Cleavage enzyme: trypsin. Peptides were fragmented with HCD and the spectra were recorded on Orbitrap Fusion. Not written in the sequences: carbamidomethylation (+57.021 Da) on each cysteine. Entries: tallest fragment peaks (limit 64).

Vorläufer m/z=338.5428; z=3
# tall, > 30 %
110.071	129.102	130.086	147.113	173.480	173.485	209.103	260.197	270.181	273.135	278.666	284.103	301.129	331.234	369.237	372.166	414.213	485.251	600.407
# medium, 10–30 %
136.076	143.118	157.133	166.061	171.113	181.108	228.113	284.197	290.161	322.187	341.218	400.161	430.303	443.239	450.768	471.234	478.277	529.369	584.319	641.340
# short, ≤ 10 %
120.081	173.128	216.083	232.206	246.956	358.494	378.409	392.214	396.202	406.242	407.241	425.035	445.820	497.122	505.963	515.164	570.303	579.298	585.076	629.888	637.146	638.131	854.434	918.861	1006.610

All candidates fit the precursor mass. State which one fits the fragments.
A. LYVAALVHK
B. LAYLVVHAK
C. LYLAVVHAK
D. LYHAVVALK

Final answer: D, LYHAVVALK. Looking at matched b and y ions, we get 3 for A, 2 for B, 3 for C and 11 for D.

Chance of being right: 99%
Fragment annotation:
ion	m/z
imm(H)	110.071
y1-H2O	129.102
y1-NH3	130.086
imm(Y)	136.076
y1	147.113
y2	260.197
internal AVV	270.181
internal VAL	284.197
y3	331.234
internal AVVA	341.218
y7 2+	369.237
internal YHA	372.166
b3-H2O	396.202
internal HAVV	407.241
b3	414.213
y4	430.303
y8 2+	450.768
internal YHAV	471.234
b4	485.251
y5	529.369
b5	584.319
y6	600.407